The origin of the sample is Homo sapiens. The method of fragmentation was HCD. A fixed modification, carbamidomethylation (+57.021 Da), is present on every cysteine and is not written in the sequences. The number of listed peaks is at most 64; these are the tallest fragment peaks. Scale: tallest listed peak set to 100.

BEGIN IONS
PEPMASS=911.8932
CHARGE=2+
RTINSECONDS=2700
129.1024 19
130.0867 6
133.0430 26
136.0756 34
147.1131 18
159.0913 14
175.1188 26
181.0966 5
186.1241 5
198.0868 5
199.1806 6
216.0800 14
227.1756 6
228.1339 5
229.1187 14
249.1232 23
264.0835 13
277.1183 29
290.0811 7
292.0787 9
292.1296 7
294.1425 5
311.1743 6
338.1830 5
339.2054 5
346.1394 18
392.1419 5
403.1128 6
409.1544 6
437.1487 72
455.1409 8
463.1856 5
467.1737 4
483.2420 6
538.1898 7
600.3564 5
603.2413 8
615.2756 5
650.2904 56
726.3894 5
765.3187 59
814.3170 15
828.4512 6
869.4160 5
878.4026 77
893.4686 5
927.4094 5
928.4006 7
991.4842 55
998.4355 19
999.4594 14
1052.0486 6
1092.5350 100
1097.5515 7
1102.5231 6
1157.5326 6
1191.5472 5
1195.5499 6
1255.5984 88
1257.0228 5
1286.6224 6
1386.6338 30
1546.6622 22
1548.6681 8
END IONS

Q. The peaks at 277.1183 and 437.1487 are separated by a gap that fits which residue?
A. The two peaks differ by 160.0304; this matches cysteine (C) with carbamidomethylation, residue mass 160.0306.

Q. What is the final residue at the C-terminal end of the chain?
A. R, that is, arginine.

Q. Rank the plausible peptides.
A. FECMYTLLDSCLDR 99%

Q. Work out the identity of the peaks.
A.
* 133.0430 = C(cam) immonium
* 136.0756 = Y immonium
* 175.1188 = y1
* 199.1806 = LL-CO internal
* 227.1756 = LL internal
* 229.1187 = LD internal
* 249.1232 = a2
* 264.0835 = CM-CO internal
* 277.1183 = b2
* 290.0811 = EC internal
* 292.0787 = CM internal
* 409.1544 = a3
* 437.1487 = b3
* 455.1409 = CMY internal
* 650.2904 = y5
* 765.3187 = y6
* 878.4026 = y7
* 991.4842 = y8
* 1092.5350 = y9
* 1255.5984 = y10
* 1386.6338 = y11
* 1546.6622 = y12

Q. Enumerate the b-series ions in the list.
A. b2 and b3.

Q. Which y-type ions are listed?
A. y1, y5, y6, y7, y8, y9, y10, y11 and y12.

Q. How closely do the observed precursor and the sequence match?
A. The calculated value is m/z 911.8941, and the resulting error is -0.9 ppm.

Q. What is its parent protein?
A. Cullin-associated NEDD8-dissociated protein 1 (CAND1, Q86VP6), residues 1086 to 1099.